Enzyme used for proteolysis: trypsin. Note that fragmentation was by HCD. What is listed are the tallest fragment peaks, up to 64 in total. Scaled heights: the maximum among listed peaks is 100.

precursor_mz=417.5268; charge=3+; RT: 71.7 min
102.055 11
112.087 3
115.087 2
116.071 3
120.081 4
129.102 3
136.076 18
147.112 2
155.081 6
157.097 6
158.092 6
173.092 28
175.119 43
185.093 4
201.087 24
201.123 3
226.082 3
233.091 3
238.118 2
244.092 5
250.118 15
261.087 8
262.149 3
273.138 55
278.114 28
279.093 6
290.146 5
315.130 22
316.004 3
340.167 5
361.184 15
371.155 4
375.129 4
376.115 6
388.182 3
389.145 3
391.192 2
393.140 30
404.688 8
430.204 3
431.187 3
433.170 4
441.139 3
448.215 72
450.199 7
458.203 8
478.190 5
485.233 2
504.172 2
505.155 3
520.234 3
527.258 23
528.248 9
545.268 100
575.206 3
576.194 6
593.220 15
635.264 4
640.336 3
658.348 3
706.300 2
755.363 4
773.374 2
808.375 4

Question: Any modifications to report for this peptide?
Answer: No modification to report.

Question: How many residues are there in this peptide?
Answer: 11 residues in total.

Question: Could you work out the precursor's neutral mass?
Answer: The calculation (m/z − 1.00728) × 3 returns 1249.559 Da.

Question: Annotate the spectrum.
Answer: 175.119 -> y1; 290.146 -> y2; 361.184 -> y3; 448.215 -> y4; 545.268 -> y5; 273.138 -> y5++; 658.348 -> y6; 773.374 -> y7; 201.087 -> b2; 315.130 -> b3; 478.190 -> b4; 593.220 -> b5; 706.300 -> b6; 158.092 -> y1-NH3; 430.204 -> y4-H2O; 431.187 -> y4-NH3; 527.258 -> y5-H2O; 640.336 -> y6-H2O; 755.363 -> y7-H2O; 575.206 -> b5-H2O; 576.194 -> b5-NH3; 173.092 -> a2; 450.199 -> a4; 157.097 -> PS-CO internal; 185.093 -> PS internal; 226.082 -> EN-H2O internal; 244.092 -> EN internal; 250.118 -> NY-CO internal; 278.114 -> NY internal; 371.155 -> PSAD internal; 393.140 -> NYD internal; 102.055 -> imm. E; 112.087 -> imm. R-NH3; 136.076 -> imm. Y

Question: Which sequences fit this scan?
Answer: AENYDIPSADR - 99%

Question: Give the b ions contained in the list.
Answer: b2, b3, b4, b5 and b6.

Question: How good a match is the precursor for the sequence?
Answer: Calculated m/z 417.5264 implies an error of +0.9 ppm.